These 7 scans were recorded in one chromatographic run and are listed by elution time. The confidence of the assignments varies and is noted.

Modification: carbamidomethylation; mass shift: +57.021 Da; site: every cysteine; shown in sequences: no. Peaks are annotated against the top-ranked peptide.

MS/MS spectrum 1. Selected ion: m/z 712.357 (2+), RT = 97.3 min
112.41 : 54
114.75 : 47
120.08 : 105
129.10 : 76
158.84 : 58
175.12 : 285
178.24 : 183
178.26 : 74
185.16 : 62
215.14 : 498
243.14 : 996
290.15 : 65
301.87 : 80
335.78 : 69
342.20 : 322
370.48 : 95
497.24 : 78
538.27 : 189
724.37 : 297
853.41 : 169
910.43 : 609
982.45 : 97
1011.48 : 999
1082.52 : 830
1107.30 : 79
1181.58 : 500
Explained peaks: no assignments
Candidates: no confident match

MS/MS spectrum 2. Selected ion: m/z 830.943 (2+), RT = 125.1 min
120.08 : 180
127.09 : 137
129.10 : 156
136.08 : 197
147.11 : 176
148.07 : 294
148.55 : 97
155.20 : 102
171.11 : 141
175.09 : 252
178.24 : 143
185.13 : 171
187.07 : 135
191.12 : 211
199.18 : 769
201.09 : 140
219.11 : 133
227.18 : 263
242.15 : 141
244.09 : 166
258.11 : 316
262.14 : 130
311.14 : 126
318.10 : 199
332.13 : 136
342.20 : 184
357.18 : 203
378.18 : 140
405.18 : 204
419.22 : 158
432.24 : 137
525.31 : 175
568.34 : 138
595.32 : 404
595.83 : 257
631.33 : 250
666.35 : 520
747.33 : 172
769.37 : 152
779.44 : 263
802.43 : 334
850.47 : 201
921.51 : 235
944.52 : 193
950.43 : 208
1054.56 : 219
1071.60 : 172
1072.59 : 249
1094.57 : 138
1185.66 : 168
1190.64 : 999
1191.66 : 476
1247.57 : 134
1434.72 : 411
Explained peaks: no assignments
Candidates: no confident match

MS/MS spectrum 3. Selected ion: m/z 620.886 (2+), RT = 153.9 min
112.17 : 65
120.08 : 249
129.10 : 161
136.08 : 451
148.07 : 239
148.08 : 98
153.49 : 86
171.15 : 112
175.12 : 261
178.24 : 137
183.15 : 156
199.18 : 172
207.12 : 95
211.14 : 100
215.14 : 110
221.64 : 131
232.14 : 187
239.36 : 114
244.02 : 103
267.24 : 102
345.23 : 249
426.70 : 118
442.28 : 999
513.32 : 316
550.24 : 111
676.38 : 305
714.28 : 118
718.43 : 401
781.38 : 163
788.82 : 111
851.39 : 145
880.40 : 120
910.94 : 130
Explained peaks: no assignments
Candidates: no peptide assigned

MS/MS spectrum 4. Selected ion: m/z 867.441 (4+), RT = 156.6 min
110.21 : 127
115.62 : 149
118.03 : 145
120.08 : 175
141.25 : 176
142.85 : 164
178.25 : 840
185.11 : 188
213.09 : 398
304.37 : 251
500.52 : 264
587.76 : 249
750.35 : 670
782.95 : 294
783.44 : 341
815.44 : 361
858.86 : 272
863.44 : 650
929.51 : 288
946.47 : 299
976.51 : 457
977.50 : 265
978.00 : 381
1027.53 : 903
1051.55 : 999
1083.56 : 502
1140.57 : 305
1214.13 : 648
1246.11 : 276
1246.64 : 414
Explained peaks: 120.08 imm F | 750.35 b7 | 863.44 b8 | 976.51 b9 | 978.00 y16++ | 1051.55 y18-CH4SO++ | 1083.56 y18++ | 1214.13 y21-CH4SO++ | 1246.11 y21++
Candidates:
- IHADPTDLLPDLPNPNDLRPFPTTLAFYM[Oxidation]R (0.60)
- other (0.40)

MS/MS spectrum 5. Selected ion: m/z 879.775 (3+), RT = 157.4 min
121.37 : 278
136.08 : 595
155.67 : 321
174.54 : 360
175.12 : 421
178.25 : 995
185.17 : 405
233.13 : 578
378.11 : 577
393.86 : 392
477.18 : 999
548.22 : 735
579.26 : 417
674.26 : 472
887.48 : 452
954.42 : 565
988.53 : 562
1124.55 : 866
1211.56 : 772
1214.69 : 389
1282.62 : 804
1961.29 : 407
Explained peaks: no assignments
Candidates: not identified

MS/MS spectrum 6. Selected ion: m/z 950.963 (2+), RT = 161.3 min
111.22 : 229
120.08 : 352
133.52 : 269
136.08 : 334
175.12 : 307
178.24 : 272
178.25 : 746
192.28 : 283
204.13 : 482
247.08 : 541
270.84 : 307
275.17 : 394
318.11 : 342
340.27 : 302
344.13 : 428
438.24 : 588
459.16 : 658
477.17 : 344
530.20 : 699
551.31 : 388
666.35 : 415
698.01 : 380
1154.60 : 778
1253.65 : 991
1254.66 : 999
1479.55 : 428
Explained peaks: no assignments
Candidates: unidentified

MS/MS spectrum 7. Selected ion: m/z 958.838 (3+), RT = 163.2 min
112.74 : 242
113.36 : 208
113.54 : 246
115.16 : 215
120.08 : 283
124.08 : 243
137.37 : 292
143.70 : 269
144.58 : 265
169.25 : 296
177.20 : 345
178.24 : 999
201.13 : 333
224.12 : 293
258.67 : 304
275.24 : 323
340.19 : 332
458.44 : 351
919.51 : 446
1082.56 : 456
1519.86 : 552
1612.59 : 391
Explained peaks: no assignments
Candidates: not identified

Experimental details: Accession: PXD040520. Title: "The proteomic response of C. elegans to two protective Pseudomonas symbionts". Sample: Caenorhabditis elegans. Recorded for this sample: material: whole body; genotype: wild type; treatment: Pseudomonas lurida MYb11; time: 12 h post L4 (young adult); medium: peptone-free medium plates. Proteolysis was carried out with trypsin. Recorded with HCD fragmentation (instrument: Orbitrap Fusion Lumos).